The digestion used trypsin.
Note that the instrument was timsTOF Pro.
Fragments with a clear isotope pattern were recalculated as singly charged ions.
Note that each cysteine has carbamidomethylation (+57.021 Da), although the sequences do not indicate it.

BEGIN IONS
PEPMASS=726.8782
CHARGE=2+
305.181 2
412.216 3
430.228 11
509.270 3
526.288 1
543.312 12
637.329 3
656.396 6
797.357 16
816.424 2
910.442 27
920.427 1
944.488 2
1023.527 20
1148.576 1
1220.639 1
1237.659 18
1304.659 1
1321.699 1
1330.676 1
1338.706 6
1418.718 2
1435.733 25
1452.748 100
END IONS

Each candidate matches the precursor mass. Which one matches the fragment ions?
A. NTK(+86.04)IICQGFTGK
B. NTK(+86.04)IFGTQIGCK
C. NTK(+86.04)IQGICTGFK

Best fit: A

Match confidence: 90%
Fragment assignments:
y3	305.181
y5	509.270
y6	637.329
y7	797.357
y8	910.442
y9	1023.527
y10	1237.659
y11	1338.706
b3	430.228
b4	543.312
b5	656.396
b6	816.424
b7	944.488
b9	1148.576
y10-NH3	1220.639
b3-H2O	412.216
b4-NH3	526.288
parent	1452.748